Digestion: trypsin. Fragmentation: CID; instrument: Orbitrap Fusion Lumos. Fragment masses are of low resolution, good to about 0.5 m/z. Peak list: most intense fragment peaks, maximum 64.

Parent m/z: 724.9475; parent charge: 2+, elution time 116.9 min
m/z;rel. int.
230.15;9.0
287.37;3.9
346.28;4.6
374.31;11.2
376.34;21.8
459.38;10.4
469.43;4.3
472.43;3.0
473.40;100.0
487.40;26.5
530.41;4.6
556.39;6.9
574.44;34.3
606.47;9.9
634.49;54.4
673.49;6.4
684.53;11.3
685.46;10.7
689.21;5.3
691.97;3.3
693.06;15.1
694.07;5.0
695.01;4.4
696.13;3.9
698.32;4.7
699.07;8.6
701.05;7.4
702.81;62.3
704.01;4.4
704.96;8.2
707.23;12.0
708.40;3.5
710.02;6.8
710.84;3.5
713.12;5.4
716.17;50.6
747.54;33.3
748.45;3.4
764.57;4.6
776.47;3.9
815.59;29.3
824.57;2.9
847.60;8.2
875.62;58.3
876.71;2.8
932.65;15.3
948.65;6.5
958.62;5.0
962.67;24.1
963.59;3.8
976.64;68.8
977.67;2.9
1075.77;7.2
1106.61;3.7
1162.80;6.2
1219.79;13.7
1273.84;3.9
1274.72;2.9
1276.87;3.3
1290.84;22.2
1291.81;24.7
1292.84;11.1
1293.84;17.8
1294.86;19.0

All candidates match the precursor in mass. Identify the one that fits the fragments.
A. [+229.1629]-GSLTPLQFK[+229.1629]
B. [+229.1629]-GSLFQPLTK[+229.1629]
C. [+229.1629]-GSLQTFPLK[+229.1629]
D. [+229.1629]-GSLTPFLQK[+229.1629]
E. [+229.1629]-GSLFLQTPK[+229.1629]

Choose E, [+229.1629]-GSLFLQTPK[+229.1629]. The b and y ion matches total 9 for A, 9 for B, 8 for C, 9 for D and 15 for E.

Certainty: 99%
Peaks accounted for:
- 287.37: b1
- 346.28: a2
- 374.31: b2
- 376.34: y1
- 459.38: a3
- 469.43: b3-18
- 473.40: y2
- 487.40: b3
- 556.39: y3-18
- 574.44: y3
- 606.47: a4
- 634.49: b4
- 684.53: y4-18
- 716.17: p-18^2
- 747.54: b5
- 748.45: b5 isotope
- 815.59: y5
- 847.60: a6
- 875.62: b6
- 876.71: b6 isotope
- 948.65: a7
- 958.62: b7-18
- 962.67: y6
- 963.59: y6 isotope
- 976.64: b7
- 977.67: b7 isotope
- 1075.77: y7
- 1162.80: y8